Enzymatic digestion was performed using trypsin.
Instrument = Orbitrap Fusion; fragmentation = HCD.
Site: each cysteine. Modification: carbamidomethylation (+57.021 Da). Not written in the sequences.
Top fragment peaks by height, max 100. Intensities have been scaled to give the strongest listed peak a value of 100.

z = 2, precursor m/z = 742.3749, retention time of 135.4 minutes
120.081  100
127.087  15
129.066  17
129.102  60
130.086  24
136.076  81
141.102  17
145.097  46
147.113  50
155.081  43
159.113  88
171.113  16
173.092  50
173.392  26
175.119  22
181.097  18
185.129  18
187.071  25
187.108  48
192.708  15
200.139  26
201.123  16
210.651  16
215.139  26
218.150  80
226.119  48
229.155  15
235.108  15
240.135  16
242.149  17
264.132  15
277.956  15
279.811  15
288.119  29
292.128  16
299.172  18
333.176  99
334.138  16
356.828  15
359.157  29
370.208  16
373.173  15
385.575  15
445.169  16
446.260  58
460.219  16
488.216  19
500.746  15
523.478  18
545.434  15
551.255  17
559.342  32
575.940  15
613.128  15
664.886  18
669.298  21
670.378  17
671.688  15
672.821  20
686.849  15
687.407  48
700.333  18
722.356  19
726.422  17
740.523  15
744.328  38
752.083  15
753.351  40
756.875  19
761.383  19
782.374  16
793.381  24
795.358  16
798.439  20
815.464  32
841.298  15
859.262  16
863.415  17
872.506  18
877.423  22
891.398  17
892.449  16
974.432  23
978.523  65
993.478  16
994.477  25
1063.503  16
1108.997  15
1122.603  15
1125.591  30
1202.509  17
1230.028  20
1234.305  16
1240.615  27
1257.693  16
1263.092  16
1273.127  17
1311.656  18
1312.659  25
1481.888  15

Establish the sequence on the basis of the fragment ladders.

The 2+ precursor at m/z 742.3749 corresponds to a neutral mass of 1482.735 Da.

y series read C-terminus first; origin at water plus a proton (19.018):
y1 147.113: +128.095 = K
y2 218.150: +71.037 = A
y3 333.176: +115.026 = D
y4 446.260: +113.084 = L/I
y5 559.342: +113.082 = L/I
y6 687.407: +128.065 = Q
y7 815.464: +128.057 = Q
y8 978.523: +163.059 = Y
y9 1125.591: +147.068 = F
y10 1240.615: +115.024 = D
y11 1311.656: +71.041 = A
Remaining mass between the last y ion and MH+: 172.09 = a gap, perhaps A + T

b ladder, starting at 1.007 for a proton, read from the N-terminus:
b2 173.092: +172.085 = a gap, perhaps A + T
b? 359.157: +186.065 = a gap, perhaps W, or A + D, or E + G

The steps fix (172.085 Da)ADFYQQLLDAK, where a mass stands for residues that they leave open. L = Leu or Ile.

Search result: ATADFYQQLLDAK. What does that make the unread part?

The gap of 172.085 is AT, calculated 172.085.
Whole peptide: calculated 1482.735 Da, measured 1482.735.

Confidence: very strong
Ion assignments: 120.08: immonium F; 129.10: y1-H2O; 130.09: y1-NH3; 136.08: immonium Y; 145.10: a2; 147.11: y1; 155.08: b2-H2O; 173.09: b2; 187.07: int(AD); 200.14: y2-H2O; 201.12: y2-NH3; 218.15: y2; 226.12: b3-H2O; 242.15: int(QL); 264.13: int(YQ-CO); 288.12: int(TAD); 292.13: int(YQ); 333.18: y3; 334.14: int(ADF); 359.16: b4; 370.21: int(QQL); 446.26: y4; 488.22: b5-H2O; 559.34: y5; 670.38: y6-NH3; 687.41: y6; 798.44: y7-NH3; 815.46: y7; 978.52: y8; 1125.59: y9; 1240.62: y10; 1311.66: y11; 1312.66: y11 isotope